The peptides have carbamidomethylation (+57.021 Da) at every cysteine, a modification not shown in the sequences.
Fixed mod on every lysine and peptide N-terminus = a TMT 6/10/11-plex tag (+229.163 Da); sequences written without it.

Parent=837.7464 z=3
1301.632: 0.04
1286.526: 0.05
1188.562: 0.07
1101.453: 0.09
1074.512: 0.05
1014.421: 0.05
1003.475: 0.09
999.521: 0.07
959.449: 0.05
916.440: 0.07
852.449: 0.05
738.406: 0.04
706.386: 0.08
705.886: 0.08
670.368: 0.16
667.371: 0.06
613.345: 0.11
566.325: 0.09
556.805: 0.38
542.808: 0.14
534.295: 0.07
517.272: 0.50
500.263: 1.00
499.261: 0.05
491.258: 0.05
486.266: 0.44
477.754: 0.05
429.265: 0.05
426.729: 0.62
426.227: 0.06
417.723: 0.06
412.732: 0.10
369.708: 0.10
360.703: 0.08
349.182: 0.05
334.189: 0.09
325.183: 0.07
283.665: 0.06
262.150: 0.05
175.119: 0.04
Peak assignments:
y1	175.119
y2	262.150
y3	349.182
y5	517.272
y10	1014.421
y11	1101.453
y13	1286.526
b3	429.265
b4	566.325
b4²⁺	283.665
b5	667.371
b5²⁺	334.189
b6	738.406
b6²⁺	369.708
b7	852.449
b7²⁺	426.729
b8	999.521
b8²⁺	500.263
b9²⁺	556.805
b10²⁺	613.345
b11²⁺	670.368
b12²⁺	705.886
y5-H2O	499.261
y10-H3PO4	916.440
y11-H3PO4	1003.475
y12-H3PO4	1074.512
y13-H3PO4	1188.562
y14-H3PO4	1301.632
b5-H2O²⁺	325.183
b6-H2O²⁺	360.703
b7-H2O²⁺	417.723
b8-H2O²⁺	491.258
b12²⁺ iso1	706.386
Ranked matches: {"GAAHTANFLLNASGGTTT(ph)PASSR": "75%", "GAAHTANFLLNASGGTT(ph)TPASSR": "10%", "GAAHTANFLLNASGGT(ph)TTPASSR": "10%"}
Source protein: ATP-citrate synthase isoform X1 (aclya, A0AC58ILN4)
Protein positions: 430-452
Taxon: Danio rerio

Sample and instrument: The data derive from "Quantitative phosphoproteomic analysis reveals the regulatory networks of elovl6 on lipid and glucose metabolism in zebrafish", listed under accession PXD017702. Biological source: Danio rerio. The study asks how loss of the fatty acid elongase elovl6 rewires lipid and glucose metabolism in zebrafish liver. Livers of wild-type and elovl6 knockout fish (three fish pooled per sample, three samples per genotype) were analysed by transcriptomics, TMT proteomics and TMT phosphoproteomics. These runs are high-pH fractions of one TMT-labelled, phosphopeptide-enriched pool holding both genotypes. Experimental condition: material: liver; extract: IMAC phosphopeptide enrichment; tmt mix: wild type and elovl6 knockout livers. The proteins had been digested by trypsin. Setup: Q Exactive Plus, HCD.